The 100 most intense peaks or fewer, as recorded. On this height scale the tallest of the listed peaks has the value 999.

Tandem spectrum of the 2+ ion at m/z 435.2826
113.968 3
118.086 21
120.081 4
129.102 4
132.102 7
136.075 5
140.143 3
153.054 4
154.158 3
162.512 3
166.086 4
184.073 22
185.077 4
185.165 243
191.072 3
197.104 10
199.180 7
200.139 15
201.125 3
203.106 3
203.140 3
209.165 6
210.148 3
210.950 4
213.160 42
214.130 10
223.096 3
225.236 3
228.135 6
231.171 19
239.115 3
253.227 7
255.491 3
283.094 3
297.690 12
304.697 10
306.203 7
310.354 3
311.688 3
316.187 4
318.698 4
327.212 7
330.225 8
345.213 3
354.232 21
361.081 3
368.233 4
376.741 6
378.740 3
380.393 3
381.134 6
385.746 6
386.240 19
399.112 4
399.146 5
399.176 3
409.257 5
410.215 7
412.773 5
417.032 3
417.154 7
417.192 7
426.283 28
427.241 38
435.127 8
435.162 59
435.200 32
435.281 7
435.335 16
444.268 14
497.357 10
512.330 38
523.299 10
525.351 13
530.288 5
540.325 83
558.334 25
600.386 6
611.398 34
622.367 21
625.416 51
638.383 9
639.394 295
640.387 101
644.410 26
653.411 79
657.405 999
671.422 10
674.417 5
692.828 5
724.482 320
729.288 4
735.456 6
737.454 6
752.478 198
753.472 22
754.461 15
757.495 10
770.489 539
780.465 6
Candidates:
#1 VLGRVNLV 99%
Monoisotopic mass: 868.5494 Da
Protein match: DDB1- and CUL4-associated factor 7 (DCAF7, P61962)
Position in protein: 155-162
Organism: Homo sapiens
Observed mass: 868.551 Da
Order not fixed by the main ion series: none
Assignments:
m/z 118.086: y1
m/z 185.165: a2
m/z 200.139: NL-28 internal
m/z 213.160: b2
m/z 214.130: GR internal
m/z 228.135: NL internal
m/z 231.171: y2
m/z 311.688: b6-17^2+
m/z 327.212: LGR internal
m/z 345.213: y3
m/z 368.233: b7-17^2+
m/z 376.741: b7^2+
m/z 385.746: y7^2+
m/z 409.257: b4-17
m/z 426.283: b4
m/z 427.241: GRVN internal
m/z 435.281: parent^2+
m/z 497.357: a5
m/z 525.351: b5
m/z 600.386: y5
m/z 611.398: a6
m/z 622.367: b6-17
m/z 639.394: b6
m/z 657.405: y6
m/z 724.482: a7
m/z 735.456: b7-17
m/z 752.478: b7
m/z 770.489: y7

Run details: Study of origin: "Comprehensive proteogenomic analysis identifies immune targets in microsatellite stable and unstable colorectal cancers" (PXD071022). The analysed material came from Homo sapiens. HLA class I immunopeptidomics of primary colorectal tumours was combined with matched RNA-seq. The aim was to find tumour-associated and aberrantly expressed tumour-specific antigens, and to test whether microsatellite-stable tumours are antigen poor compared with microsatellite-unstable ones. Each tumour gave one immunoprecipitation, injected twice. Sample conditions: material: primary tumor tissue (colon); clinical group: colorectal adenocarcinoma; extract: HLA class I peptides (W6/32 immunoprecipitation). No protease digestion was performed before the peptides were measured. Instrument | Orbitrap Ascend.